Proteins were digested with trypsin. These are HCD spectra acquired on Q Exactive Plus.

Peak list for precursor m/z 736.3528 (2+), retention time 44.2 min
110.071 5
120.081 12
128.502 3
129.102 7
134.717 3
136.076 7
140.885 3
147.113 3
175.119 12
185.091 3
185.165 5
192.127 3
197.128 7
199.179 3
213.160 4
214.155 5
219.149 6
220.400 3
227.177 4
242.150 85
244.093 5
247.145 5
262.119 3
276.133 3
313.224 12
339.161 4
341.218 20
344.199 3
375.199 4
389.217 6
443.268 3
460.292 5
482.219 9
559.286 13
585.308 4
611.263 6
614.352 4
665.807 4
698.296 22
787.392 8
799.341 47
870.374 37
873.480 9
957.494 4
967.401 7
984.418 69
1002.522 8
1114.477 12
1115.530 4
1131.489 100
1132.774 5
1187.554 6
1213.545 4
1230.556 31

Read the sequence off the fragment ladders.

Precursor at m/z 736.3528 and 2+, hence neutral mass 1470.691 Da.

y series, read from the C-terminus, beginning at water plus a proton (19.018):
y1 175.119: +156.101 = R
y3 482.219: +307.100 = a gap (could be C(+57.02) + F, in either order)
y4 611.263: +129.044 = E
y5 698.296: +87.033 = S
y6 799.341: +101.045 = T
y7 870.374: +71.033 = A
y8 984.418: +114.044 = N
y9 1131.489: +147.071 = F
y10 1230.556: +99.067 = V
Going from the last y ion to the whole peptide (MH+): 241.14 = a gap (could be L/I + Q, in either order)

The b series goes from the N-terminus, and its starting value is a proton (1.007):
b? 242.150: +241.143 = a gap (could be L/I + Q, in either order)
b? 341.218: +99.068 = V

Result: [241.143 Da]VFNATSE[307.100 Da]R, incomplete where a mass is shown.

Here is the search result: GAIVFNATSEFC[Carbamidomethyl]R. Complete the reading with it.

241.143 Da is GAI, whose residues add up to 241.143.
307.100 Da is FC[Carbamidomethyl], whose residues add up to 307.099.
Peptide mass: 1470.693 Da (calculated).

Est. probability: 99%
Ions assigned:
y9 1131.489
b3 242.150
y8 984.418
y6 799.341
y7 870.374
y10 1230.556
y5 698.296
b4 341.218
y1 175.119
a4 313.224
imm. F 120.081
y3 482.219
y8-NH3 967.401
y4 611.263
int. VF-CO 219.149
int. IV-CO 185.165
int. VF 247.145
a3 214.155
b6-NH3 585.308
int. IV 213.160
int. FN 262.119